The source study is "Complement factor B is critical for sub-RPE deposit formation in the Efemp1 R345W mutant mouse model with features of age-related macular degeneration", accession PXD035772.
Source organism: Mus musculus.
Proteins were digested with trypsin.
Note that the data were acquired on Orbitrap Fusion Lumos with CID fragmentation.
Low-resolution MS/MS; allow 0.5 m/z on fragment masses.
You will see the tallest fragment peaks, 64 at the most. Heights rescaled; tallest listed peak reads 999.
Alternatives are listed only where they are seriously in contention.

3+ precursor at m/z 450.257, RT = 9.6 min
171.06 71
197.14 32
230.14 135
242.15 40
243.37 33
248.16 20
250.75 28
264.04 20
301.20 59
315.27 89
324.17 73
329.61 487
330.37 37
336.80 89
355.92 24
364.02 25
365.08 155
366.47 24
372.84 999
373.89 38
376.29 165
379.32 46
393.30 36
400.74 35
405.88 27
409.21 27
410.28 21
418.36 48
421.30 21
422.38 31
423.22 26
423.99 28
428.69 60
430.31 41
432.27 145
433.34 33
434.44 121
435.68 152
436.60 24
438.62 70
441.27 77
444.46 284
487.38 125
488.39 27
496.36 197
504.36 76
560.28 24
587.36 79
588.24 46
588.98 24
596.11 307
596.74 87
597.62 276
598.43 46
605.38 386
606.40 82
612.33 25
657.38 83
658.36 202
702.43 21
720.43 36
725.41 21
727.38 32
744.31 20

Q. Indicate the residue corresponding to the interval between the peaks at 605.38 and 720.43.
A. Subtraction gives 115.05, which matches the residue mass of aspartate (D) (115.03).

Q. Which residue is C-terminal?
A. Lysine [K].

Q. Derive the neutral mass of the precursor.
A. Computed: 1347.749 Da. Method: (m/z − 1.00728) × 3.

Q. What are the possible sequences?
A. [+229.1629]-RNEDTQK[+229.1629] (confidence 0.98)

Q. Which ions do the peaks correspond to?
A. 376.29 is y1, 504.36 is y2, 605.38 is y3, 720.43 is y4, 315.27 is b3++, 744.31 is b4, 372.84 is b4++, 487.38 is b6++ or y2-NH3, 444.46 is parent-H2O+++, 606.40 is y3 13C

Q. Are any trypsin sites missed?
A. 1 missed: after R1.

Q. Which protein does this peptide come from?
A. Biorientation of chromosomes in cell division protein 1-like 1 (Bod1l, E9Q6J5), residues 349 to 355.

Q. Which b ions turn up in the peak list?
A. b3 and b4.